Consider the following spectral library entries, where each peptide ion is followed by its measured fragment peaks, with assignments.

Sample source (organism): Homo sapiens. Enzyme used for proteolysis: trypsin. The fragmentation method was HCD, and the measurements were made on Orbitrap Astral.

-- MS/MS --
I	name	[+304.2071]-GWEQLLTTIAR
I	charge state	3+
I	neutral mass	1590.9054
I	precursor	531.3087
x 115.0863; relInt 11
x 119.0493; relInt 11
x 136.0752; relInt 11
x 157.0969; relInt 12
x 159.0915; relInt 21; assignment W immonium
x 175.1184; relInt 45; assignment y(1)
x 187.0742; relInt 19
x 197.1270; relInt 20
x 215.0472; relInt 17
x 226.1555; relInt 12
x 229.1287; relInt 13; assignment y(2)-NH3
x 232.0750; relInt 10
x 233.1794; relInt 20
x 240.0974; relInt 17
x 246.1254; relInt 12
x 254.1500; relInt 15
x 258.1082; relInt 24
x 299.1231; relInt 15
x 305.2135; relInt 19; assignment cleaved tag
x 316.1860; relInt 10; assignment int LTT
x 324.2043; relInt 13
x 331.1424; relInt 18
x 336.7246; relInt 13
x 339.2092; relInt 22
x 354.9691; relInt 29
x 362.2358; relInt 19; assignment b(1)
x 390.3027; relInt 15
x 394.7018; relInt 11
x 401.7423; relInt 12
x 418.2530; relInt 12
x 418.2968; relInt 90
x 425.2526; relInt 10
x 433.2572; relInt 10
x 434.7725; relInt 16
x 439.7446; relInt 16
x 442.1738; relInt 10
x 445.7301; relInt 9
x 451.3189; relInt 16
x 459.7507; relInt 29
x 460.2862; relInt 52; assignment y(4)
x 473.4780; relInt 13
x 487.3183; relInt 10
x 501.2320; relInt 10
x 509.2927; relInt 18
x 520.3171; relInt 15; assignment a(2)
x 542.3183; relInt 11
x 548.3149; relInt 81; assignment b(2)
x 561.3355; relInt 67; assignment y(5)
x 566.8187; relInt 13
x 580.8598; relInt 12
x 583.8462; relInt 16
x 612.8595; relInt 27
x 639.0334; relInt 15
x 646.4257; relInt 10
x 649.3649; relInt 16; assignment a(3)
x 653.3842; relInt 20
x 662.3842; relInt 10
x 671.8715; relInt 9
x 674.4205; relInt 49; assignment y(6)
x 677.3609; relInt 58; assignment b(3)
x 677.4144; relInt 31
x 678.4340; relInt 21
x 694.3810; relInt 9
x 706.4180; relInt 13
x 728.9172; relInt 20
x 743.4007; relInt 11
x 762.4560; relInt 10
x 777.9156; relInt 14
x 779.4294; relInt 29
x 787.5039; relInt 13; assignment y(7)
x 804.4222; relInt 10
x 805.4150; relInt 100; assignment b(4)
x 827.7584; relInt 28
x 828.2384; relInt 42
x 833.3939; relInt 9
x 837.2216; relInt 29
x 846.1061; relInt 14
x 847.0104; relInt 15
x 851.8182; relInt 19
x 858.5073; relInt 10
x 873.2371; relInt 10
x 879.5081; relInt 25
x 880.5247; relInt 13
x 885.8407; relInt 9
x 905.4824; relInt 11
x 922.1384; relInt 20
x 925.6712; relInt 36
x 929.5400; relInt 10
x 954.0497; relInt 21
x 975.1421; relInt 12
x 978.8865; relInt 29
x 1030.5548; relInt 29
x 1037.0624; relInt 11
x 1053.8568; relInt 23
x 1068.5277; relInt 11
x 1108.5797; relInt 11
x 1111.5217; relInt 42
x 1116.2957; relInt 27
x 1153.6295; relInt 45
x 1230.0840; relInt 11
Confidence: firm, 99%

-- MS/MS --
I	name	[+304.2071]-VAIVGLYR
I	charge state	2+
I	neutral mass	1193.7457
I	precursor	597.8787
x 110.0708; relInt 43
x 120.0809; relInt 6
x 136.0751; relInt 32; assignment Y immonium
x 147.1119; relInt 9
x 159.0896; relInt 7
x 175.1186; relInt 43; assignment y(1)
x 200.1033; relInt 6
x 204.1339; relInt 10
x 206.0930; relInt 9
x 219.1499; relInt 7
x 230.1684; relInt 19
x 257.1264; relInt 5
x 279.1342; relInt 10
x 285.1569; relInt 6
x 285.6624; relInt 7
x 305.2135; relInt 17; assignment cleaved tag
x 314.2189; relInt 5
x 321.1536; relInt 26; assignment y(2)-NH3
x 322.1630; relInt 5
x 323.2238; relInt 18
x 338.1837; relInt 9; assignment y(2)
x 341.2183; relInt 5; assignment int AIVG
x 342.6797; relInt 6
x 344.2370; relInt 6
x 372.7527; relInt 9
x 376.2565; relInt 6
x 404.2831; relInt 19; assignment b(1)
x 430.7344; relInt 6
x 431.2626; relInt 9
x 444.9124; relInt 9
x 450.5833; relInt 6
x 451.3158; relInt 6
x 463.2778; relInt 5
x 475.3196; relInt 19; assignment b(2)
x 482.1673; relInt 6
x 485.1766; relInt 9
x 492.9392; relInt 11
x 493.2675; relInt 8
x 508.2858; relInt 7; assignment y(4)
x 508.3454; relInt 11
x 510.3165; relInt 7
x 526.2905; relInt 6
x 532.3399; relInt 7
x 539.3119; relInt 7
x 540.2958; relInt 5
x 549.7949; relInt 6
x 554.8452; relInt 5
x 559.3654; relInt 6
x 567.3470; relInt 7
x 588.3994; relInt 22; assignment b(3)
x 588.8842; relInt 6; assignment parent-H2O(2+)
x 591.3606; relInt 19
x 606.3386; relInt 7
x 606.8397; relInt 9
x 607.3501; relInt 23; assignment y(5)
x 610.3845; relInt 8
x 616.0997; relInt 7
x 632.3298; relInt 7
x 638.3842; relInt 22
x 645.4126; relInt 5
x 649.8763; relInt 5
x 653.3846; relInt 7
x 666.3540; relInt 6
x 674.3694; relInt 7
x 679.4130; relInt 9
x 680.4339; relInt 9
x 687.4700; relInt 11; assignment b(4)
x 692.3931; relInt 6
x 702.4183; relInt 9
x 705.6526; relInt 7
x 744.4888; relInt 34; assignment b(5)
x 751.4693; relInt 12
x 774.4495; relInt 6; assignment y(7)-NH3
x 783.7828; relInt 12
x 791.4728; relInt 8; assignment y(7)
x 813.1840; relInt 7
x 816.4214; relInt 9
x 818.4546; relInt 8
x 823.4720; relInt 6
x 844.4490; relInt 10
x 857.5735; relInt 9; assignment b(6)
x 865.5112; relInt 6
x 890.5502; relInt 10
x 963.5864; relInt 7
x 965.5819; relInt 16
x 1016.5863; relInt 9
x 1018.6097; relInt 5
x 1020.5969; relInt 14
x 1023.6035; relInt 9
x 1025.0669; relInt 6
x 1032.6116; relInt 10
x 1033.1388; relInt 8
x 1033.6171; relInt 66
x 1037.6250; relInt 100
x 1039.6321; relInt 70
x 1065.6155; relInt 6
x 1066.6274; relInt 6
x 1159.4445; relInt 10
x 1184.9072; relInt 6
x 1257.7205; relInt 8
Confidence: firm, 99%